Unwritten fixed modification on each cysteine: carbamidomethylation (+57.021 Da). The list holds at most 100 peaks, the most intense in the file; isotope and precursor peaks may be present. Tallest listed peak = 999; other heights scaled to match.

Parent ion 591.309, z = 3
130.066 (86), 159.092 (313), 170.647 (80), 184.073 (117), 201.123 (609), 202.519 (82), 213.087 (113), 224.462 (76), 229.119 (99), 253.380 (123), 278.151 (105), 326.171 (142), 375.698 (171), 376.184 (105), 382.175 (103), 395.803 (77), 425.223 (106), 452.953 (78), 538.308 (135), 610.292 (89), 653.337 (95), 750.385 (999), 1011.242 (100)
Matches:
1. DLFYALWIPDLFMK (confidence 99%)
Mods: none
Intensity explained: 80%
Bond coverage: 8 of 13
Observed mass: 1770.905 Da
Labelled peaks: y6 750.39 | a2 201.12 | imm. W 159.09 | y6++ 375.70 | int. IPD 326.17 | y4 538.31 | int. PD 213.09 | y3 425.22 | b3 376.18 | y2 278.15 | int. FYA 382.18 | b2 229.12 | y5 653.34 | b5 610.29

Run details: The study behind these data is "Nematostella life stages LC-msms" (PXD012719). The sample comes from Nematostella vectensis. Digestion: trypsin. Spectra from Q Exactive. The software merged each recognised isotope cluster into one peak at charge 1.